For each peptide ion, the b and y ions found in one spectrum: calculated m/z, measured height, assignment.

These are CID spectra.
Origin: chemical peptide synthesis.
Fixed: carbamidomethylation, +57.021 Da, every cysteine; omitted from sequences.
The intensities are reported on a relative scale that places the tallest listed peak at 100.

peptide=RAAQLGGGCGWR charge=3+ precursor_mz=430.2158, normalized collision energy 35
175.119,17 "y1"; 209.614,2 "y3²⁺"; 214.124,6 "b4²⁺";
228.146,3 "b2"; 270.666,29 "b5²⁺"; 289.629,22 "y4²⁺";
299.183,100 "b3"; 318.140,22 "y5²⁺"; 327.688,19 "b7²⁺";
346.650,71 "y6²⁺"; 356.198,33 "b8²⁺"; 361.198,13 "y2";
375.161,98 "y7²⁺"; 418.220,83 "y3"; 427.241,3 "b4";
436.214,5 "b9²⁺"; 464.725,5 "b10²⁺"; 531.251,8 "y10²⁺";
540.325,54 "b5"; 557.764,25 "b11²⁺"; 566.769,6 "y11²⁺";
578.250,36 "y4"; 597.347,32 "b6"; 635.272,22 "y5";
654.368,13 "b7"; 692.293,65 "y6"; 711.390,6 "b8";
749.315,41 "y7"; 862.399,3 "y8"

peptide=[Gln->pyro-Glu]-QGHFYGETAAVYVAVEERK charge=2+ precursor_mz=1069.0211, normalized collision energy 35
303.214,2 "y2"; 306.120,8 "b3"; 432.257,13 "y3";
453.188,36 "b4"; 523.222,3 "b10²⁺"; 546.806,2 "y9²⁺";
561.299,20 "y4"; 572.757,2 "b11²⁺"; 582.325,2 "y10²⁺";
616.251,35 "b5"; 617.843,4 "y11²⁺"; 660.367,20 "y5";
668.367,2 "y12²⁺"; 673.273,21 "b6"; 703.822,4 "b13²⁺";
731.405,60 "y6"; 732.888,23 "y13²⁺"; 739.341,2 "b14²⁺";
761.399,2 "y14²⁺"; 788.875,2 "b15²⁺"; 802.315,39 "b7";
830.473,36 "y7"; 842.931,6 "y15²⁺"; 853.396,1 "b16²⁺";
903.363,15 "b8"; 916.465,21 "y16²⁺"; 917.918,6 "b17²⁺";
974.400,27 "b9"; 984.994,12 "y17²⁺"; 993.536,100 "y8";
995.968,25 "b18²⁺"; 1013.505,6 "y18²⁺"; 1045.437,78 "b10";
1092.605,41 "y9"; 1144.506,56 "b11"; 1163.642,50 "y10";
1234.679,32 "y11"; 1307.569,26 "b12"; 1335.727,48 "y12";
1406.638,28 "b13"; 1464.769,9 "y13"; 1477.675,12 "b14";
1521.791,54 "y14"; 1576.743,12 "b15"; 1684.854,25 "y15";
1705.786,5 "b16"; 1831.922,3 "y16"; 1834.828,6 "b17"

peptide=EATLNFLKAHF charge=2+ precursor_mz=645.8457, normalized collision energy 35
201.087,1 "b2"; 302.135,7 "b3"; 303.145,16 "y2";
374.182,16 "y3"; 381.719,1 "y6²⁺"; 415.219,4 "b4";
438.740,9 "y7²⁺"; 459.258,2 "b8²⁺"; 494.777,4 "b9²⁺";
495.282,14 "y8²⁺"; 502.277,30 "y4"; 529.262,5 "b5";
545.806,54 "y9²⁺"; 563.306,100 "b10²⁺"; 581.324,18 "y10²⁺";
615.361,38 "y5"; 676.330,4 "b6"; 762.430,38 "y6";
789.414,6 "b7"; 876.473,59 "y7"; 917.509,5 "b8";
988.546,20 "b9"; 989.557,24 "y8"; 1090.604,8 "y9";
1125.605,2 "b10"

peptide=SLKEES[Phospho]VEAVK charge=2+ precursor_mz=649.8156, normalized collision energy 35
201.123,3 "b2"; 246.181,4 "y2"; 294.155,2 "b5²⁺";
317.218,17 "y3"; 329.218,5 "b3"; 427.189,2 "b7²⁺";
446.261,100 "y4"; 458.261,15 "b4"; 485.710,3 "y8²⁺";
491.710,3 "b8²⁺"; 545.329,16 "y5"; 549.758,50 "y9²⁺";
576.763,5 "b10²⁺"; 587.304,18 "b5"; 606.300,11 "y10²⁺";
712.328,16 "y6"; 754.302,1 "b6"; 841.370,3 "y7";
853.370,50 "b7"; 970.413,5 "y8"; 982.413,5 "b8";
1053.450,6 "b9"; 1098.508,6 "y9"; 1152.518,18 "b10"

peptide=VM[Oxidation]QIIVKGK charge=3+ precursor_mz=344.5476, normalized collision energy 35
147.113,2 "y1"; 166.618,31 "y3²⁺"; 204.134,8 "y2";
216.152,7 "y4²⁺"; 247.111,7 "b2"; 272.694,8 "y5²⁺";
329.237,4 "y6²⁺"; 332.229,16 "y3"; 375.170,13 "b3";
393.266,19 "y7²⁺"; 414.754,5 "b7²⁺"; 431.298,59 "y4";
443.265,2 "b8²⁺"; 466.784,100 "y8²⁺"; 488.254,39 "b4";
544.382,13 "y5"; 601.338,6 "b5"; 657.466,6 "y6"

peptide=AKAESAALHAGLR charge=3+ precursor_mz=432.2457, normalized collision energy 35
200.139,9 "b2"; 200.613,3 "b4²⁺"; 271.176,1 "b3";
277.164,8 "y5²⁺"; 333.706,2 "y6²⁺"; 345.224,5 "y3";
369.224,2 "y7²⁺"; 400.219,4 "b4"; 404.743,5 "y8²⁺";
416.262,13 "y4"; 440.238,4 "b9²⁺"; 448.259,10 "y9²⁺";
475.756,4 "b10²⁺"; 504.267,5 "b11²⁺"; 512.780,14 "y10²⁺";
548.299,100 "y11²⁺"; 553.320,8 "y5"; 612.346,1 "y12²⁺";
629.325,2 "b7"; 666.405,3 "y6"; 737.442,2 "y7";
742.409,3 "b8"

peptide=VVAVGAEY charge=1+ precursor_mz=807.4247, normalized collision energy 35
270.181,5 "b3"; 311.124,4 "y2"; 369.250,8 "b4";
382.161,2 "y3"; 426.271,7 "b5"; 439.182,7 "y4";
497.308,35 "b6"; 538.251,56 "y5"; 609.288,54 "y6";
626.351,100 "b7"

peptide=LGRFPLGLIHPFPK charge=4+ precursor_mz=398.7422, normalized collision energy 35
147.113,2 "y1"; 171.113,2 "b2"; 237.645,2 "b4²⁺";
244.166,24 "y2"; 284.509,4 "y7³⁺"; 286.171,27 "b5²⁺";
303.517,1 "y8³⁺"; 313.176,4 "y5²⁺"; 327.214,4 "b3";
341.211,2 "y9³⁺"; 342.713,33 "b6²⁺"; 368.894,10 "b10³⁺";
369.719,15 "y6²⁺"; 371.224,13 "b7²⁺"; 373.562,8 "y10³⁺";
391.234,1 "y3"; 422.585,1 "y11³⁺"; 426.261,3 "y7²⁺";
427.766,3 "b8²⁺"; 450.268,3 "b12³⁺"; 454.771,73 "y8²⁺";
474.282,10 "b4"; 482.619,2 "b13³⁺"; 484.308,4 "b9²⁺";
488.287,15 "y4"; 493.626,100 "y13³⁺"; 511.313,15 "y9²⁺";
552.837,17 "b10²⁺"; 559.840,4 "y10²⁺"; 571.335,7 "b5";
625.346,5 "y5"; 674.898,3 "b12²⁺"; 684.419,1 "b6";
738.430,1 "y6"; 854.525,1 "b8"

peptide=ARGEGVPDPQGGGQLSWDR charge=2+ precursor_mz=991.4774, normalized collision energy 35
414.210,2 "b4"; 570.299,2 "b6"; 710.352,3 "b15²⁺";
782.379,89 "b8"; 918.443,2 "y8"; 955.959,2 "y18²⁺";
975.464,2 "y9"; 1200.576,100 "y11"; 1412.655,3 "y13";
1568.745,2 "y15"; 1807.836,7 "b18"

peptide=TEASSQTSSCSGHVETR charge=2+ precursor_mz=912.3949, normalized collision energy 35
276.167,22 "y2"; 302.135,9 "b3"; 389.167,1 "b4";
405.209,44 "y3"; 476.199,4 "b5"; 504.278,52 "y4";
560.246,2 "y10²⁺"; 604.257,6 "b6"; 610.770,4 "y11²⁺";
641.337,29 "y5"; 660.760,1 "b13²⁺"; 674.799,7 "y12²⁺";
698.358,33 "y6"; 705.305,8 "b7"; 710.294,2 "b14²⁺";
718.315,24 "y13²⁺"; 761.831,51 "y14²⁺"; 774.815,5 "b15²⁺";
785.390,59 "y7"; 792.337,2 "b8"; 797.350,100 "y15²⁺";
825.339,5 "b16²⁺"; 861.871,10 "y16²⁺"; 879.369,5 "b9";
945.421,44 "y8"; 1032.453,77 "y9"; 1039.400,6 "b10";
1119.485,89 "y10"; 1126.432,5 "b11"; 1183.453,4 "b12";
1220.532,83 "y11"; 1320.512,30 "b13"; 1348.591,18 "y12";
1419.580,40 "b14"; 1435.623,17 "y13"; 1522.655,10 "y14";
1548.623,27 "b15"; 1593.692,3 "y15"; 1649.671,6 "b16"

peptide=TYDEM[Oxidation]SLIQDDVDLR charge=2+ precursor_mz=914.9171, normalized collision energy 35
265.118,2 "b2"; 288.203,13 "y2"; 380.145,2 "b3";
403.230,19 "y3"; 430.709,4 "y7²⁺"; 487.251,1 "y8²⁺";
502.298,14 "y4"; 509.188,5 "b4"; 617.325,22 "y5";
656.223,5 "b5"; 732.352,73 "y6"; 743.255,8 "b6";
782.862,11 "y13²⁺"; 856.339,15 "b7"; 860.411,100 "y7";
969.423,22 "b8"; 973.495,80 "y8"; 1086.579,19 "y9";
1097.482,14 "b9"; 1173.611,22 "y10"; 1212.509,9 "b10";
1320.646,13 "y11"; 1327.536,6 "b11"; 1426.604,8 "b12";
1449.689,1 "y12"; 1541.631,14 "b13"; 1654.715,12 "b14"

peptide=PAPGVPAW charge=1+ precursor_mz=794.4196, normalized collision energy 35
276.134,1 "y2"; 323.171,4 "b4"; 373.187,28 "y3";
422.240,40 "b5"; 472.255,1 "y4"; 519.293,1 "b6";
590.330,9 "b7"; 626.330,100 "y6"; 697.367,2 "y7"

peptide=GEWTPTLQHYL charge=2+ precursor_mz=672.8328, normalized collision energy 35
295.165,1 "y2"; 373.151,7 "b3"; 432.224,5 "y3";
436.237,4 "y7²⁺"; 474.198,21 "b4"; 486.761,2 "y8²⁺";
525.754,1 "b9²⁺"; 560.283,9 "y4"; 571.251,11 "b5";
579.801,27 "y9²⁺"; 607.285,15 "b10²⁺"; 644.322,100 "y10²⁺";
774.414,2 "y6"; 785.383,3 "b7"; 871.467,59 "y7";
913.441,2 "b8"; 972.515,18 "y8"; 1158.594,2 "y9"